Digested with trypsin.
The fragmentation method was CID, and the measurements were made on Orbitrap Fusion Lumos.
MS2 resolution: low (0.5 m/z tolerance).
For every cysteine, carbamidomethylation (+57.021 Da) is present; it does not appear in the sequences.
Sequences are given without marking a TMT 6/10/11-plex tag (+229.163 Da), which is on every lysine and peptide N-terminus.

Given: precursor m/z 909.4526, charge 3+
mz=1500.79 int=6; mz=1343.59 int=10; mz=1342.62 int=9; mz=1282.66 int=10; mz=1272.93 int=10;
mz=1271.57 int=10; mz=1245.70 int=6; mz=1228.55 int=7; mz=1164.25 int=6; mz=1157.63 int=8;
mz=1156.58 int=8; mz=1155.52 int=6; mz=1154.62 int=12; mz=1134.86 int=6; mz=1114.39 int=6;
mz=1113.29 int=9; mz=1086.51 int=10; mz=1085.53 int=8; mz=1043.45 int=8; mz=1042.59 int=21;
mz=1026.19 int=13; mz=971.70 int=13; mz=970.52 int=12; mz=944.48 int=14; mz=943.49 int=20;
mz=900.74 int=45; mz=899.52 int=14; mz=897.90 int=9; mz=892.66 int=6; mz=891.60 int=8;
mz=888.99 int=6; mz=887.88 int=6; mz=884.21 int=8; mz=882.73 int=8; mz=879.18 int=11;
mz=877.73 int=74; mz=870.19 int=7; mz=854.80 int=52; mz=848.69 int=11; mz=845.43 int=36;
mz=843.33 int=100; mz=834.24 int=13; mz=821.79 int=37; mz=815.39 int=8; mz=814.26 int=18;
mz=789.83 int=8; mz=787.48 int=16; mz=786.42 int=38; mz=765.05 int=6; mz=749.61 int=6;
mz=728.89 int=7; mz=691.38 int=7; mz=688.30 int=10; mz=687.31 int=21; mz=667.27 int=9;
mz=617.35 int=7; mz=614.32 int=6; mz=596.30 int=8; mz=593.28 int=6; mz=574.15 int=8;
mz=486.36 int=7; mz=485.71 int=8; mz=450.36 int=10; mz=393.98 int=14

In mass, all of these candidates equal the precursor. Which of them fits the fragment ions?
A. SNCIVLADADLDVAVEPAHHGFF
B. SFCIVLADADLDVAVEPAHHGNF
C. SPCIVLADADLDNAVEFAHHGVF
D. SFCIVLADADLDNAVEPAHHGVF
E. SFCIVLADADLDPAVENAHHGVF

Final answer: C, SPCIVLADADLDNAVEFAHHGVF.

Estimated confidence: 99%
Assignments: 596.30: y5 | 667.27: y6 | 814.26: y7 | 943.49: y8 | 1042.59: y9 | 614.32: y11 2+ | 1342.62: y12 | 879.18: y16 2+ | 574.15: b3 | 687.31: b4 | 786.42: b5 | 899.52: b6 | 450.36: b6 2+ | 970.52: b7 | 1085.53: b8 | 1156.58: b9 | 1271.57: b10 | 843.33: b14 2+ | 854.80: b22 3+ | 821.79: y15 2+ or b21 3+ | 688.30: b4 iso1 | 787.48: b5 iso1 | 815.39: y7 iso1 | 944.48: y8 iso1 | 1043.45: y9 iso1